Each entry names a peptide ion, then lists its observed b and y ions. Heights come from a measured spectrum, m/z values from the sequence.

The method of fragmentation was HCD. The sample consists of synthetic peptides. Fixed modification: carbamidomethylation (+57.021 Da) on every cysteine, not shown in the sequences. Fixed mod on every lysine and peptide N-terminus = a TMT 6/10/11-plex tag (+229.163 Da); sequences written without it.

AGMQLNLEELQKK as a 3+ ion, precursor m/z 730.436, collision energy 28
301.207 368 b1
358.229 263 b2
367.270 105 y2++
376.276 999 y1
431.300 158 y3++
487.842 421 y4++
489.269 421 b3
552.363 368 y5++
616.884 158 y6++
617.328 631 b4
673.426 210 y7++
733.534 263 y2
786.990 210 y9++
844.455 631 b6
851.019 210 y10++
861.592 263 y3
907.516 263 b12++
916.539 210 y11++
945.050 368 y12++
957.539 210 b7
974.676 210 y4
1086.582 263 b8
1103.719 210 y5
1215.624 368 b9
1232.761 263 y6
1328.708 105 b10
1456.767 105 b11
1459.888 105 y8

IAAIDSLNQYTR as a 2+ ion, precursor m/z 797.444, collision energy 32
175.119 240 y1
276.167 40 y2
343.254 719 b1
414.291 380 b2
439.230 60 y3
485.328 400 b3
567.289 40 y4
598.413 220 b4
681.331 70 y5
713.440 689 b5
794.416 60 y6
800.472 220 b6
881.448 999 y7
913.556 140 b7
996.474 270 y8
1027.599 130 b8
1109.559 230 y9
1155.657 120 b9
1180.596 340 y10
1251.633 879 y11
1318.720 40 b10
1419.768 110 b11

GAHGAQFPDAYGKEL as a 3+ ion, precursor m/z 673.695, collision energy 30
120.081 50 Imm-F
248.147 50 b3++
276.658 170 b4++
312.177 230 b5++
358.229 40 b2
376.206 999 b6++
419.747 20 y5++
449.740 250 b7++
495.288 100 b3
498.267 10 b8++
552.309 80 b4
555.780 170 b9++
561.306 170 y8++
591.299 70 b10++
618.402 50 y3
623.346 210 b5
634.840 60 y9++
675.424 350 y4
751.405 210 b6
838.487 190 y5
898.473 150 b7
909.524 130 y6
1024.551 90 y7
1110.553 10 b9
1121.604 400 y8
1268.672 40 y9

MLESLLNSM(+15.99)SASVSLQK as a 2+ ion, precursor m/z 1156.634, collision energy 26
361.211 500 b1
376.276 899 y1
474.295 400 b2
504.334 599 y2
603.337 799 b3
617.418 300 y3
690.369 699 b4
704.450 999 y4
803.453 899 b5
890.551 500 y6
916.538 999 b6
961.588 300 y7
1030.580 599 b7
1048.620 500 y8
1117.612 300 b8
1195.655 100 y9
1282.687 300 y10
1396.730 400 y11
1422.717 100 b11
1509.814 300 y12
1709.931 100 y14

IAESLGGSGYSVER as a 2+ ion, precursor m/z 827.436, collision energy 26
175.119 799 y1
343.254 999 b1
414.291 400 b2
543.334 599 b3
630.366 200 b4
743.450 400 b5
911.422 599 y9
1111.538 599 y11
1240.580 400 y12
1311.618 999 y13
1479.753 400 b13

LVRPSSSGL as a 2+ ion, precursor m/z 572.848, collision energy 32
132.102 454 y1
189.123 928 y2
276.155 434 y3
343.254 706 b1
348.242 30 b4++
363.187 121 y4
391.758 212 b5++
435.274 353 b6++
442.323 333 b2
450.219 40 y5
478.790 545 b7++
507.301 999 b8++
547.272 827 y6
598.424 464 b3
703.373 172 y7
802.442 585 y8
956.573 71 b7
1013.594 61 b8

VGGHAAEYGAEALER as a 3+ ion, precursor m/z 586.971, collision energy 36
175.119 200 y1
290.674 999 b4++
304.162 20 y2
326.192 569 b5++
329.239 20 b1
361.711 290 b6++
386.260 20 b2
417.246 30 y3
426.232 250 b7++
443.282 330 b3
488.283 130 y4
507.764 20 b8++
536.275 50 b9++
571.793 10 b10++
580.340 130 b4
617.325 70 y5
636.315 20 b11++
651.378 50 b5
688.362 70 y6
722.415 30 b6
728.375 10 b13++
745.384 280 y7
851.457 30 b7
908.447 180 y8
1037.490 90 y9
1108.527 70 y10
1179.564 10 y11

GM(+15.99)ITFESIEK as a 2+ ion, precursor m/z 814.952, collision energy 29
287.192 80 b1
376.276 999 y1
434.227 140 b2
505.318 280 y2
547.311 190 b3
618.402 100 y3
648.359 140 b4
705.434 370 y4
795.427 110 b5
834.477 220 y5
924.470 200 b6
981.545 260 y6
1011.502 90 b7
1082.593 280 y7
1124.586 80 b8
1195.677 80 y8
1253.629 250 b9
1342.713 30 y9

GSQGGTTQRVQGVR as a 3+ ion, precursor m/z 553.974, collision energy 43
175.119 999 y1
274.187 50 y2
287.192 100 b1
331.209 290 y3
374.224 240 b2
421.751 60 y7++
459.267 390 y4
472.275 50 y8++
502.282 280 b3
551.310 60 y10++
551.794 250 b9++
558.336 460 y5
559.304 240 b4
579.821 130 y11++
601.328 80 b10++
616.325 490 b5
643.850 100 y12++
665.357 230 b11++
687.366 100 y13++
693.868 460 b12++
717.373 230 b6
743.402 240 b13++
818.421 110 b7
946.479 50 b8

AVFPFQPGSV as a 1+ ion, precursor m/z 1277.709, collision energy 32
205.118 10 y2
301.207 260 b1
359.193 190 y4
400.276 669 b2
487.251 30 y5
547.344 999 b3
644.397 70 b4
731.372 80 y7
791.465 280 b5
878.441 60 y8
919.524 500 b6
1073.598 20 b8
1160.630 20 b9

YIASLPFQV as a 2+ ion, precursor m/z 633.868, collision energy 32
118.086 10 y1
246.145 180 y2
393.234 60 b1
490.266 200 y4
506.318 80 b2
577.355 130 b3
664.387 579 b4
777.471 999 b5
874.524 30 b6
1021.592 150 b7

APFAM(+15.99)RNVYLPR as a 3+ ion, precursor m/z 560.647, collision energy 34
175.119 476 y1
272.172 333 y2
301.207 714 b1
385.256 190 y3
398.260 95 b2
459.269 190 y7++
460.255 95 b6++
545.328 476 b3
548.319 666 y4
566.810 190 b8++
616.366 999 b4
647.388 285 y5
648.342 333 b9++
690.366 285 y11++
704.884 380 b10++
753.410 48 b11++
761.430 619 y6
763.401 238 b5

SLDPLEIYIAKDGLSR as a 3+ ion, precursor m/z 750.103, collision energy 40
175.119 290 y1
262.151 40 y2
317.202 180 b1
430.286 120 b2
432.257 649 y4
452.774 10 y6++
488.293 20 y7++
544.835 40 y8++
545.313 999 b3
626.367 40 y9++
642.366 130 b4
682.909 60 y10++
747.430 30 y11++
755.450 130 b5
852.498 220 y13++
884.493 310 b6
904.541 50 y6
909.027 90 b12++
910.012 40 y14++
937.537 30 b13++
966.554 20 y15++
975.578 130 y7
997.577 100 b7
1037.595 60 b15++
1088.662 100 y8
1160.640 60 b8
1251.726 140 y9
1273.724 70 b9
1344.761 60 b10
1364.810 50 y10
1493.853 50 y11